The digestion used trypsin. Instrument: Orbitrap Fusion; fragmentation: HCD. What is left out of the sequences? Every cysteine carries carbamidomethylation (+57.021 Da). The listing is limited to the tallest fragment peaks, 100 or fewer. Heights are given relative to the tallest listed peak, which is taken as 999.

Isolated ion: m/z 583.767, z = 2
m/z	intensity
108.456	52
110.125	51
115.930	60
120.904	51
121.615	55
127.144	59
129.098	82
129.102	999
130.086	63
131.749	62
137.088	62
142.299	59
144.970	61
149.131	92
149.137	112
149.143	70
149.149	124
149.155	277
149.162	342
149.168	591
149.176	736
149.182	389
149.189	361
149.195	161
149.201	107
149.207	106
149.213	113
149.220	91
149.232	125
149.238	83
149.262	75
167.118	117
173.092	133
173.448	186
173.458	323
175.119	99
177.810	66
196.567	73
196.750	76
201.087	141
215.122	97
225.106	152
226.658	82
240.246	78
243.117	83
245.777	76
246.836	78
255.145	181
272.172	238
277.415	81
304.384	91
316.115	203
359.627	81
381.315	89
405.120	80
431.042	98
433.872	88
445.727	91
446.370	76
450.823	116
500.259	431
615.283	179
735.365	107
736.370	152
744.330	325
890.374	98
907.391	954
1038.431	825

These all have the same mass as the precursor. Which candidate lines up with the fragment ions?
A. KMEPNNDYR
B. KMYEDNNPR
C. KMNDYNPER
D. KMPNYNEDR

KMYEDNNPR, labeled B.

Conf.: 0.99
Matched peaks: 907.391 [y7] | 1038.431 [y8] | 500.259 [y4] | 744.330 [y6] | 272.172 [y2] | 255.145 [y2-NH3] | 615.283 [y5] | 175.119 [y1] | 243.117 [b2-NH3]